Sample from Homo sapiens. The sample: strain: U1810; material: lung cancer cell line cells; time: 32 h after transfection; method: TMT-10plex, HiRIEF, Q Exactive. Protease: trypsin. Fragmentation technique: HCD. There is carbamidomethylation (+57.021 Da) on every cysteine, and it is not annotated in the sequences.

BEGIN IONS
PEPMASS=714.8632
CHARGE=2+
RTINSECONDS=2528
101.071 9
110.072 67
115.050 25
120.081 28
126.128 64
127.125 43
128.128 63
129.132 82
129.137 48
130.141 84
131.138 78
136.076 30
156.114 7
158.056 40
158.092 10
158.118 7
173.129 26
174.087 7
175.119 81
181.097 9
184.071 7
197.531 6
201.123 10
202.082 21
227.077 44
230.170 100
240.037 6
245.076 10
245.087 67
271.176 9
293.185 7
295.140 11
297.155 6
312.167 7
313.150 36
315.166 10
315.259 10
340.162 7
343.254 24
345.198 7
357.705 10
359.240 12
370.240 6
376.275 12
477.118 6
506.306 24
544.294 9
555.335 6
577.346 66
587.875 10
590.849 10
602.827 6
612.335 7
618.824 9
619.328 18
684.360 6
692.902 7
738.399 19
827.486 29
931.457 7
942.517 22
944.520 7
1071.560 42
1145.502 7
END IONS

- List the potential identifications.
  (carb)-NSIEDIHAFAIR
Chance of being right: 99%

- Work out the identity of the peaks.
  175.12 (y1) | 359.24 (y3) | 506.31 (y4) | 577.35 (y5) | 357.71 (y6 2+) | 827.49 (y7) | 942.52 (y8) | 1071.56 (y9) | 158.06 (b1) | 245.09 (b2) | 158.09 (y1-NH3) | 271.18 (y2-NH3) | 227.08 (b2-H2O) | 340.16 (b3-H2O) | 110.07 (imm. H) | 120.08 (imm. F)

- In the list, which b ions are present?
  b1 and b2.

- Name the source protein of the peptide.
  Protein FAM114A2 (FAM114A2, Q9NRY5), residues 369 to 380.

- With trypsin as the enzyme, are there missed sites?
  No missed sites.